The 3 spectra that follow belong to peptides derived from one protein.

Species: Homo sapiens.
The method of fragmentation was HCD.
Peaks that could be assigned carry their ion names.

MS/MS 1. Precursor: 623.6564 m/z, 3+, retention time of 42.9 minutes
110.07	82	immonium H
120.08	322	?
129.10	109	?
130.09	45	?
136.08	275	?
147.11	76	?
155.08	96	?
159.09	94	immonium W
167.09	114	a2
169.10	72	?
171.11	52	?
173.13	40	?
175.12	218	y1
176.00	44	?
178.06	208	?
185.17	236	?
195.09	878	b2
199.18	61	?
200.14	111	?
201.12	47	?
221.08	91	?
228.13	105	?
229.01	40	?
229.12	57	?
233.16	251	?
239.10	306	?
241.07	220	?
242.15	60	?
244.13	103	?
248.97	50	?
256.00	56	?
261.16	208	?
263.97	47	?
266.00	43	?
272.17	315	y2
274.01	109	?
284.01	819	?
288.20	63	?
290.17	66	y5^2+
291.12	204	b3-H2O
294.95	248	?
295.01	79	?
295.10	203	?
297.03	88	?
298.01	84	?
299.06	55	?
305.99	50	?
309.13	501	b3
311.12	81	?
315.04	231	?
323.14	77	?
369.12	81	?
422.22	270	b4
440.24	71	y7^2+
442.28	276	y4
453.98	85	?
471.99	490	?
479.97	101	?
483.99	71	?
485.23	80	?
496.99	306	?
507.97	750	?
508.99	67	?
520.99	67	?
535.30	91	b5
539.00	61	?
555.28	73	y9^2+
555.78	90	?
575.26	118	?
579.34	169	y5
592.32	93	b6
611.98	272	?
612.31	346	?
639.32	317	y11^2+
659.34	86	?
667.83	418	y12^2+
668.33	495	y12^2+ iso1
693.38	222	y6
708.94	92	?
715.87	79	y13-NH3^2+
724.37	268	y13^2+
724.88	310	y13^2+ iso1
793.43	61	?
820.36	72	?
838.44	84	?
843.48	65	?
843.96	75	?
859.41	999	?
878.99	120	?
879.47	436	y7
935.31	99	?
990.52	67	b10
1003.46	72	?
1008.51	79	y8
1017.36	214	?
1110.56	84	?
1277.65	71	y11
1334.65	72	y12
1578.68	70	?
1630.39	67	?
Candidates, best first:
1. GHNLLGPATEWNHGLPR | 99%

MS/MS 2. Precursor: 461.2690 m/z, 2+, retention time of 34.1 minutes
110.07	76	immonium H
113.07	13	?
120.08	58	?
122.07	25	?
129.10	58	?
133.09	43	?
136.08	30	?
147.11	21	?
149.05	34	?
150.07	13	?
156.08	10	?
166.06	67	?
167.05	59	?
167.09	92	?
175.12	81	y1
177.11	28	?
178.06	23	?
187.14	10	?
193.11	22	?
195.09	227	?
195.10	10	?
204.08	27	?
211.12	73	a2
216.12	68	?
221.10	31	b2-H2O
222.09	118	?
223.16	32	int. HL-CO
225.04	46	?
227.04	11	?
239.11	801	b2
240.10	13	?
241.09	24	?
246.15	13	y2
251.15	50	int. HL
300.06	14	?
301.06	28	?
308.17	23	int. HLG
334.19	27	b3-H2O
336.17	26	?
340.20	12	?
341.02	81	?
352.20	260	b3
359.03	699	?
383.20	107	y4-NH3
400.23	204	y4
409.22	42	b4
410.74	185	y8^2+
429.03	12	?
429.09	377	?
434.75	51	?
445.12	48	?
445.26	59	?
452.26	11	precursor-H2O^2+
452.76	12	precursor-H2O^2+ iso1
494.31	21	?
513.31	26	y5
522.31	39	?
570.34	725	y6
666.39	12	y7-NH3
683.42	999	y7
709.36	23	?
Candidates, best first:
1. THLGLPGAR | 99%

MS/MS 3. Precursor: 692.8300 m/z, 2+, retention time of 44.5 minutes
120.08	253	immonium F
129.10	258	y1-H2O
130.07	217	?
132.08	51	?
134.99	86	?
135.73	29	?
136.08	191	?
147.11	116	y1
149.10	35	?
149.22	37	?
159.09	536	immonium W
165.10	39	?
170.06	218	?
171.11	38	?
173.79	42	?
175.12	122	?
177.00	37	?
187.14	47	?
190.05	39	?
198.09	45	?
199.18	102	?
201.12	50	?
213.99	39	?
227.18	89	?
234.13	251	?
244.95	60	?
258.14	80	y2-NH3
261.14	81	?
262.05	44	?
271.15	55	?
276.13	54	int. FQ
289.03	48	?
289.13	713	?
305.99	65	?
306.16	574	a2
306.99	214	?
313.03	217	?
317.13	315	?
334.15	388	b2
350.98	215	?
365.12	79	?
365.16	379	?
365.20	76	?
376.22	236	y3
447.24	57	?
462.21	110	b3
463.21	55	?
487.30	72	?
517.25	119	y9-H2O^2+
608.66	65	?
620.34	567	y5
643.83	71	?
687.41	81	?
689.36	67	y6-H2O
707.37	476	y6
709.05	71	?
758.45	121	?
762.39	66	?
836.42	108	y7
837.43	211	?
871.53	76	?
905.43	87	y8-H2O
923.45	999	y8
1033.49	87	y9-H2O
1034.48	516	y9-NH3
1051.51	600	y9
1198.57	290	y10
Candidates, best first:
1. WFQSESPFTQK | 99%

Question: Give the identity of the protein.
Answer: Protein STPG3 (STPG3, Q8N7X2).

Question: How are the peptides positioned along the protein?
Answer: WFQSESPFTQK (146-156), THLGLPGAR (198-206), GHNLLGPATEWNHGLPR (318-334).

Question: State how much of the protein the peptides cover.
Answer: 10%, that is 37 of 386 residues.